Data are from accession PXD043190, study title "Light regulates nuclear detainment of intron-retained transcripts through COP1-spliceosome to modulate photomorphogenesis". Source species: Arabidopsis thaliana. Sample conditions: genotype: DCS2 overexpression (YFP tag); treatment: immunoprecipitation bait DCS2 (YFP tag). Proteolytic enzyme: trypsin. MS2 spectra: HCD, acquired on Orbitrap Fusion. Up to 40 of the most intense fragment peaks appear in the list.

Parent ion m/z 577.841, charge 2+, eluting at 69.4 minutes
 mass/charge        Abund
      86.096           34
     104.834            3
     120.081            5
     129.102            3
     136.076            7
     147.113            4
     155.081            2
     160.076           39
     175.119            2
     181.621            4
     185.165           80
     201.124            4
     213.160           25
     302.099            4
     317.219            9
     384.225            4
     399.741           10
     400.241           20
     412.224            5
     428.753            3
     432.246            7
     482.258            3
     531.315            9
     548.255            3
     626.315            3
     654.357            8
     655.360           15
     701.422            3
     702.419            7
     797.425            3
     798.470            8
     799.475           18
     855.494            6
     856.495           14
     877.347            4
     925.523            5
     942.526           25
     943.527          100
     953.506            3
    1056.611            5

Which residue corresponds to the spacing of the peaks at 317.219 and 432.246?
The difference is 115.027, which corresponds to aspartate (D), residue mass 115.027.

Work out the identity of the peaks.
immonium L/I = 86.096, y1-H2O = 129.102, y1 = 147.113, int. GP = 155.081, a2 = 185.165, int. IS = 201.124, b2 = 213.160, y3 = 317.219, y8++ = 399.741, y4 = 432.246, int. PGIVD = 482.258, y5 = 531.315, y7 = 701.422, y8 = 798.470, y9 = 855.494, y10 = 942.526

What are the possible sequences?
VISGPGIVDGLK, 99%

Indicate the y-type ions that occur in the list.
y1, y3, y4, y5, y7, y8, y9 and y10.

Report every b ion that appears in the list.
b2.

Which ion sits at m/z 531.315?
It is y5 at m/z 531.315: the last 5 residues (VDGLK), charge 1+.